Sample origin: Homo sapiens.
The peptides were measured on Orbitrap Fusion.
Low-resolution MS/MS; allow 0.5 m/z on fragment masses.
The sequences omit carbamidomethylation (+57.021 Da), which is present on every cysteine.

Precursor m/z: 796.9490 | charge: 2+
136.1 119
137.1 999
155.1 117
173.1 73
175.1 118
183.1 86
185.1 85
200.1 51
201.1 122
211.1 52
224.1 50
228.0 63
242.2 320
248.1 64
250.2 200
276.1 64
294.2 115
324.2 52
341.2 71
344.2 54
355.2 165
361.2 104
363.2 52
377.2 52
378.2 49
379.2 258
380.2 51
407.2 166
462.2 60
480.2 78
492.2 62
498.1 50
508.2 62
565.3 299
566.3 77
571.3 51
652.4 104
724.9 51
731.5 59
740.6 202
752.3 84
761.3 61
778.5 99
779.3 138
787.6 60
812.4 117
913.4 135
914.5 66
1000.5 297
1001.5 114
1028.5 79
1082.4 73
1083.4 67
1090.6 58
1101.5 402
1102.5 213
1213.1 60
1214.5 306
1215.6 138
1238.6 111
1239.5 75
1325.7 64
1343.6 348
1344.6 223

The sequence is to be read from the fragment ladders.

The neutral mass is 1591.883 Da for the 2+ precursor at m/z 796.9490.

Reading the y ions from the C-terminus, with water plus a proton (19.018) as the start:
y? 155.1: +136.1 = an unassigned stretch
y? 242.2: +87.1 = S
y? 355.2: +113.0 = L/I
y? 565.3: +210.1 = maybe L/I + P; order not shown
y? 652.4: +87.1 = S
y? 812.4: +160.0 = C(+57.02)
y? 913.4: +101.0 = T
y? 1000.5: +87.1 = S
y? 1101.5: +101.0 = T
y? 1214.5: +113.0 = L/I
y? 1343.6: +129.1 = E
Step from the last y ion to MH+: 249.3 = an unassigned stretch

From the N-terminus, the b series, with one proton (1.007) as its origin:
b? 250.2: +249.2 = an unassigned stretch
b? 379.2: +129.0 = E
b? 492.2: +113.0 = L/I
b? 1028.5: +536.3 = an unassigned stretch
b? 1238.6: +210.1 = maybe L/I + P; order not shown
From the final b ion to the whole peptide (MH+ minus water): 336.3 = an unassigned stretch

What the steps support is [gap 249.2]ELTSTCS[gap 210.1]LS[gap 136.1]; they leave the rest open. Leu and Ile weigh the same, so both are written L.

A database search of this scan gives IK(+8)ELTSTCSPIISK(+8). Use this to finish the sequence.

- IK(+8): calculated 249.193, observed 249.2
- PI: calculated 210.137, observed 210.1
- K(+8): calculated 136.109, observed 136.1
Its calculated mass is 1591.883 Da, and the precursor gives 1591.883.

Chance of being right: 0.99
Identified fragments:
  155.1 y1
  242.2 y2
  355.2 y3
  565.3 y5
  652.4 y6
  812.4 y7
  407.2 y7++
  913.4 y8
  1000.5 y9
  1101.5 y10
  1214.5 y11
  1343.6 y12
  740.6 y13++
  250.2 b2
  379.2 b3
  492.2 b4
  1028.5 b9
  1238.6 b11
  137.1 y1-H2O
  224.1 y2-H2O
  1325.7 y12-H2O
  731.5 y13-H2O++
  361.2 b3-H2O
  380.2 b3 13C
  566.3 y5 13C
  914.5 y8 13C
  1001.5 y9 13C
  1102.5 y10 13C
  1215.6 y11 13C
  1239.5 b11 13C
  1344.6 y12 13C